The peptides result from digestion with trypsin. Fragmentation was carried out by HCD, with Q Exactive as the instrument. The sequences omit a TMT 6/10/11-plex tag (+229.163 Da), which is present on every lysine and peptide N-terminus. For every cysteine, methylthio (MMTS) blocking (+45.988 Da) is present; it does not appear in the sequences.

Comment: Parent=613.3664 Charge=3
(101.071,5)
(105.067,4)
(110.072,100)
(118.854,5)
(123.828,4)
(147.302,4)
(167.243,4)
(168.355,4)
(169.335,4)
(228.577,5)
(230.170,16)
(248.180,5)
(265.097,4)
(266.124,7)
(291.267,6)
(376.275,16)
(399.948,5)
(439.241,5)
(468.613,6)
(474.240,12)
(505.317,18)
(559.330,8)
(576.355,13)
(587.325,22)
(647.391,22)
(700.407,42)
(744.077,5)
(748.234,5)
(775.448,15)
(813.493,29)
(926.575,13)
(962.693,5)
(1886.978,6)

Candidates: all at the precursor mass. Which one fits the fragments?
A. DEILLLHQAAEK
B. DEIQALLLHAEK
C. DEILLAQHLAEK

A, i.e. DEILLLHQAAEK. Series b and y, matched ions: 10 for A, 5 for B and 7 for C.

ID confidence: 99%
What each peak is:
imm. Q	101.07
imm. H	110.07
whole tag	230.17
int. HQ	266.12
y1	376.28
b2	474.24
y2	505.32
a3	559.33
y3	576.36
b3	587.33
y4	647.39
b4	700.41
y5	775.45
b5	813.49
b6	926.58